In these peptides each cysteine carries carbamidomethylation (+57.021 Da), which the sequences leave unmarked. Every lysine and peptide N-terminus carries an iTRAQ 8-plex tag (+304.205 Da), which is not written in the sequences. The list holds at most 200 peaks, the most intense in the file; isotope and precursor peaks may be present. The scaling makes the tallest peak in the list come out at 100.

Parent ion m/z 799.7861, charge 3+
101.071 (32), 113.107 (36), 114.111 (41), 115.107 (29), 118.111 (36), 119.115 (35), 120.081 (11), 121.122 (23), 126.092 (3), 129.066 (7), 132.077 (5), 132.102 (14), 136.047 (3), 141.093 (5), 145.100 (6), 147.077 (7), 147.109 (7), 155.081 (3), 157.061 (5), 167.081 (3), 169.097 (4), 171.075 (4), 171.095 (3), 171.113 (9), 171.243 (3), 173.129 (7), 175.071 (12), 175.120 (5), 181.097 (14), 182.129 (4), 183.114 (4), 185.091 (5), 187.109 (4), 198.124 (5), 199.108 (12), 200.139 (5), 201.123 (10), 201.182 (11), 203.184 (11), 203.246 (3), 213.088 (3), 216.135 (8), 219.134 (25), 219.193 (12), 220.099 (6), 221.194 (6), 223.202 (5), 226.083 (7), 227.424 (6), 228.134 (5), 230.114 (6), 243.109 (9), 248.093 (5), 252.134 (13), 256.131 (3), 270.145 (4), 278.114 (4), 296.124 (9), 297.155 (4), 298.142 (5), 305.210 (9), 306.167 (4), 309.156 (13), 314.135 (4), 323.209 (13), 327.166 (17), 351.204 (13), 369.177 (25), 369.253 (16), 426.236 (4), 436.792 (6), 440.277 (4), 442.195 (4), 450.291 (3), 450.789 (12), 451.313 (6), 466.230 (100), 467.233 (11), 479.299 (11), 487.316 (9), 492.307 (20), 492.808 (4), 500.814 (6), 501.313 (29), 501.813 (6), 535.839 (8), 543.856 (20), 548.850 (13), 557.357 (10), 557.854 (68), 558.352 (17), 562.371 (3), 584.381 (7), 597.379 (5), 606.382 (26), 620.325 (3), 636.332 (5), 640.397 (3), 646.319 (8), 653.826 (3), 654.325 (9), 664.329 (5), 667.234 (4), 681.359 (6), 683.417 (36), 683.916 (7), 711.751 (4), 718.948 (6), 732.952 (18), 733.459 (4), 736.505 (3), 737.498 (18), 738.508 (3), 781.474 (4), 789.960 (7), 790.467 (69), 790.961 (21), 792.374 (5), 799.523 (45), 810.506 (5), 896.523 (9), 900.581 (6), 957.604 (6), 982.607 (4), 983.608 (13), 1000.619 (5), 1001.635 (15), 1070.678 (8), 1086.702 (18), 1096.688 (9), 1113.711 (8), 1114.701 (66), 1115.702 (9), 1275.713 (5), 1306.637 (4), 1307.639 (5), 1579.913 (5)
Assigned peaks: 132.102: y1 +L | 219.134: y2 +S | 306.167: y3 +S | 620.325: y6 +QVS | 737.498: b1 +K | 369.253: b1²⁺ | 900.581: b2 +Y | 450.789: b2²⁺ | 1001.635: b3 +T | 501.313: b3²⁺ | 1114.701: b4 +L | 557.854: b4²⁺ | 606.382: b5²⁺ +P | 683.417: b7²⁺ +PG | 732.952: b8²⁺ +V | 1579.913: b9 +D | 790.467: b9²⁺ | 201.123: y2-H2O | 983.608: b3-H2O | 492.307: b3-H2O²⁺ | 1096.688: b4-H2O | 548.850: b4-H2O²⁺ | 597.379: b5-H2O²⁺ | 1086.702: a4 | 147.077: internal SS-CO | 155.081: internal PG | 157.061: internal SS-H2O | 171.113: internal PT-CO | 175.071: internal SS | 181.097: internal PT-H2O | 185.091: internal DP-CO | 199.108: internal PT | 200.139: internal QV-CO | 213.088: internal DP | 228.134: internal QV | 230.114: internal TQ | 252.134: internal PPG | 296.124: internal DPT-H2O | 309.156: internal PTQ-H2O | 314.135: internal DPT | 327.166: internal PTQ | 369.177: internal PGVD | 426.236: internal PTQV | 466.230: internal PPGVD | 101.071: imm(Q) | 305.210: intact tag | 113.107: tag reporter | 114.111: tag reporter | 115.107: tag reporter | 118.111: tag reporter | 119.115: tag reporter | 121.122: tag reporter | 467.233: internal PPGVD iso1 | 492.808: b3-H2O²⁺ iso1 | 501.813: b3²⁺ iso1 | 558.352: b4²⁺ iso1 | 683.916: b7²⁺ iso1 | 733.459: b8²⁺ iso1 | 738.508: b1 iso1 | 790.961: b9²⁺ iso1 | 1115.702: b4 iso1
Interpretation: KYTLPPGVDPTQVSSSL (confidence 99%)
Modified residues: only the fixed ones
Chemical formula: C94[13C]14H177N25[15N]2O33
Share of listed intensity explained: 69%
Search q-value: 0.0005
Measured neutral mass: 2396.336 Da
Termini: one end was not made by the enzyme

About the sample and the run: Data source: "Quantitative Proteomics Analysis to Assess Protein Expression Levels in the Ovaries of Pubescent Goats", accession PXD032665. Sample from Capra hircus. Digestion enzyme: trypsin. Instrument: Q Exactive HF.